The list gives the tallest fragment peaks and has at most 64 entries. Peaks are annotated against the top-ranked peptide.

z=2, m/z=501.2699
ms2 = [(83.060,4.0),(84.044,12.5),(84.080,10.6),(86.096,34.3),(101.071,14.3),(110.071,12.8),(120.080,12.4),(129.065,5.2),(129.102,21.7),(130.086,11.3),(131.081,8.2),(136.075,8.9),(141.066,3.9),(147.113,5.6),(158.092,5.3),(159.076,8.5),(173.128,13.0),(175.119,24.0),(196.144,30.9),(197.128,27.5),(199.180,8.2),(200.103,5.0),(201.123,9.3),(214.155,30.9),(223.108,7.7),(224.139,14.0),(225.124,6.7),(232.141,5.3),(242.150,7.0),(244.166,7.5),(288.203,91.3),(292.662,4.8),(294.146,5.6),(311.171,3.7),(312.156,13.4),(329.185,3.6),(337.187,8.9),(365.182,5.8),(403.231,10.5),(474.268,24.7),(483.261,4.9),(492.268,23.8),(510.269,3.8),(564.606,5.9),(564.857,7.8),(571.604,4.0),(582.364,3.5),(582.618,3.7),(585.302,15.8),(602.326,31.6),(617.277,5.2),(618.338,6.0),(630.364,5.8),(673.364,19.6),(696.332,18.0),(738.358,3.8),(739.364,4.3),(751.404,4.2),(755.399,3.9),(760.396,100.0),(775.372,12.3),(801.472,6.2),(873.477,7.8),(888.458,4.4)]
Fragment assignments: 84.044 is Q-NH3 immonium, 86.096 is L/I immonium, 101.071 is a1, 131.081 is SA-CO internal, 141.066 is SA-H2O internal, 158.092 is y1-NH3, 159.076 is SA internal, 173.128 is LS-CO internal, 175.119 is y1, 200.103 is AQ internal, 201.123 is LS internal, 214.155 is a2, 224.139 is b2-H2O, 225.124 is b2-NH3, 242.150 is b2, 288.203 is y2, 292.662 is y5-H2O^2+, 311.171 is b3-H2O, 312.156 is b3-NH3, 329.185 is b3, 337.187 is y6^2+, 403.231 is y3, 474.268 is y4, 492.268 is p-H2O^2+, 510.269 is b5-H2O, 585.302 is y5-NH3, 602.326 is y5, 673.364 is y6, 696.332 is b7-H2O, 760.396 is y7, 873.477 is y8
Proposed sequence: QLSAQADLR
Match confidence: 90%
Molecular formula: C41H72N14O15 | Explained intensity: 68% | Backbone bonds with an ion: 8 of 8 | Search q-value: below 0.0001 | Organism: Toxoplasma gondii | Neutral mass: 1000.525 Da

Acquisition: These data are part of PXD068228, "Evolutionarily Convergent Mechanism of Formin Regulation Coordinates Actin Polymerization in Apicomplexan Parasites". In terms of species, the sample is from Toxoplasma gondii ME49. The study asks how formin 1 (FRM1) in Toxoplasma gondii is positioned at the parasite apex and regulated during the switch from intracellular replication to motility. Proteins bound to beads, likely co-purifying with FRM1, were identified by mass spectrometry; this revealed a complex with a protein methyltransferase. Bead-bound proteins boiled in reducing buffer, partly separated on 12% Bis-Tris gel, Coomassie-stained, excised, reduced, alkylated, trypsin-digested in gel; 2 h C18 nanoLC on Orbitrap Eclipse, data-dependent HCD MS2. Peptides were generated by digestion with trypsin. Spectra were acquired on Orbitrap Eclipse.